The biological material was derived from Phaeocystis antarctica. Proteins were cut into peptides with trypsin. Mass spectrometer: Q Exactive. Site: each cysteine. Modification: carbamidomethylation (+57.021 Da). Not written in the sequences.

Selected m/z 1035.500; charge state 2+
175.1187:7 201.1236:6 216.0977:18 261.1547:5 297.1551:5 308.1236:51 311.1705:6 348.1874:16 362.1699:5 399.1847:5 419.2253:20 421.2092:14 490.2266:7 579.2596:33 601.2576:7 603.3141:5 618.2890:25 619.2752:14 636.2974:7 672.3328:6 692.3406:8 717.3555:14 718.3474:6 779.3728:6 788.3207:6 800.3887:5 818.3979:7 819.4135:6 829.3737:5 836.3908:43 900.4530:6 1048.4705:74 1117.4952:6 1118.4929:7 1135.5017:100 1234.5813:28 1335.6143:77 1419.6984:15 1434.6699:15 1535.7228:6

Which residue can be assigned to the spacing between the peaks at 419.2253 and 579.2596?
Spacing 160.0343 -> cysteine (C) with carbamidomethylation, residue mass 160.0306.

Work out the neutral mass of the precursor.
It is 2068.985 Da, since (m/z − 1.00728) × 2 gives that value.

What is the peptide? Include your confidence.
SGYLNTVTVSPDGSLCASGGK (confidence 99%)

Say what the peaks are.
201.1236 internal TV, 216.0977 internal NT, 261.1547 y3, 308.1236 b3, 348.1874 y4, 399.1847 internal VSPD, 419.2253 y5, 421.2092 b4, 579.2596 y6, 618.2890 b6-18, 619.2752 b6-17, 636.2974 b6, 692.3406 y7, 717.3555 b7-18, 718.3474 b7-17, 779.3728 y8, 818.3979 b8-18, 836.3908 y9, 1048.4705 y11, 1117.4952 y12-18, 1118.4929 y12-17, 1135.5017 y12, 1234.5813 b12, 1335.6143 y14, 1434.6699 y15, 1535.7228 y16

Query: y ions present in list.
y3, y4, y5, y6, y7, y8, y9, y11, y12, y14, y15 and y16.

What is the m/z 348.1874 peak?
It is y4 at m/z 348.1874: the last 4 residues (SGGK), charge 1+.

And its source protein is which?
Guanine nucleotide-binding protein subunit beta-like protein (PANT1444_LOCUS20531, A0A7S0I4M9), residues 209 to 229.